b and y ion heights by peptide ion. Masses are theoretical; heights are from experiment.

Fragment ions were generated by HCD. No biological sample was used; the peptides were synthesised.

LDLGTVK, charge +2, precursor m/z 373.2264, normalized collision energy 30
147.113 369 y1+
229.118 291 b2+
246.181 204 y2+
347.229 75 y3+
404.250 301 y4+
517.334 586 y5+
632.361 999 y6+

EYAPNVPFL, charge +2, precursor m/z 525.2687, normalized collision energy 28
132.102 571 y1+
279.170 292 y2+
293.113 86 b2+
364.150 49 b3+
376.223 999 y3+
475.292 85 y4+
575.246 121 b5+
674.314 603 b6+
686.387 105 y6+
771.367 102 b7+

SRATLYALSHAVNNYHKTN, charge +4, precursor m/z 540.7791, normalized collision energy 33
133.061 788 y1+
234.108 63 y2+
331.666 95 y5++
346.690 77 b6++
362.203 260 y3+
382.208 79 b7++
399.863 93 y10+++
416.225 323 b4+
428.874 198 y11+++
466.569 122 y12+++
495.244 67 y8++
499.262 422 y4+
500.264 92 b14+++
529.309 999 b5+
530.762 216 y9++
550.796 114 b10++
586.315 299 b11++
599.292 369 y10++
635.849 251 b12++
642.808 493 y11++
643.003 213 b17+++
662.326 83 y5+
676.685 97 b18+++
692.373 512 b6+
692.870 286 b13++
699.350 191 y12++
734.868 173 y13++
749.892 342 b14++
763.410 745 b7+
831.423 71 b15++
876.494 131 b8+
890.411 73 y7+
923.466 68 y16++
963.526 153 b9+
989.480 68 y8+
1060.517 100 y9+

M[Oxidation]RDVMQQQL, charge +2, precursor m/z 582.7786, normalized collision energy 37
132.102 129 y1+
260.160 82 y2+
304.144 25 b2+
325.143 41 b5++
389.173 86 b6++
419.171 250 b3+
453.202 37 b7++
518.239 754 b4+
649.280 999 b5+
777.338 563 b6+
905.397 177 b7+

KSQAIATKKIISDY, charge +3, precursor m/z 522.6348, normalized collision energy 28
182.081 999 y1+
216.134 33 b2+
264.661 22 b5++
297.108 359 y2+
300.179 18 b6++
344.193 28 b3+
350.703 7 b7++
384.140 125 y3+
415.230 157 b4+
433.753 33 y7++
478.798 99 b9++
484.277 89 y8++
497.224 40 y4+
519.795 77 y9++
528.314 171 b5+
535.340 183 b10++
576.337 35 y10++
591.882 402 b11++
599.351 92 b6+
611.856 49 y11++
635.398 302 b12++
675.885 113 y12++
692.912 808 b13++
700.399 52 b7+
719.401 706 y13++
738.403 84 y6+
828.494 28 b8+
866.498 49 y7+
967.546 56 y8+
1038.583 72 y9+
1151.667 9 y10+
1222.704 13 y11+

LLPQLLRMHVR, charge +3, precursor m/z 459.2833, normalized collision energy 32
175.119 71 y1+
227.175 56 b2+
274.187 7 y2+
349.698 4 y5++
406.240 21 y6++
411.246 7 y3+
452.287 2 b4+
462.782 112 y7++
526.811 174 y8++
542.287 15 y4+
575.337 999 y9++
631.879 32 y10++
924.556 2 y7+

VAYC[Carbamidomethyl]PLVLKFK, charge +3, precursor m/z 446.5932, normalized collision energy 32
147.113 121 y1+
171.113 343 b2+
268.184 8 y4++
294.181 328 y2+
317.718 9 y5++
334.176 57 b3+
374.260 14 y6++
422.276 281 y3+
422.786 293 y7++
494.207 124 b4+
502.802 360 y8++
535.360 411 y4+
584.333 48 y9++
591.260 54 b5+
619.852 32 y10++
634.429 356 y5+
704.344 26 b6+
747.513 124 y6+
844.565 999 y7+
1004.596 116 y8+

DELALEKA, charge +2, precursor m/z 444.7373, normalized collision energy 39
218.150 795 y2+
230.642 3 y4++
245.077 999 b2+
266.160 4 y5++
347.193 243 y3+
358.161 118 b3+
429.198 28 b4+
460.277 177 y4+
531.314 211 y5+
644.398 62 y6+

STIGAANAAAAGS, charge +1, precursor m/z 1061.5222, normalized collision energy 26
163.071 8 y2+
189.087 7 b2+
234.108 23 y3+
302.171 7 b3+
305.146 49 y4+
359.193 42 b4+
376.183 67 y5+
430.230 152 b5+
447.220 57 y6+
501.267 230 b6+
561.263 248 y7+
615.310 269 b7+
632.300 161 y8+
686.347 999 b8+
703.337 41 y9+
757.384 639 b9+
760.358 175 y10+
828.421 658 b10+
873.442 95 y11+
899.458 480 b11+
956.480 151 b12+

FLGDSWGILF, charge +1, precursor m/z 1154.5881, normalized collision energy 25
433.208 273 b4+
635.355 211 y5+
706.320 116 b6+
763.341 491 b7+
876.425 999 b8+
989.509 972 b9+
1007.520 117 y9+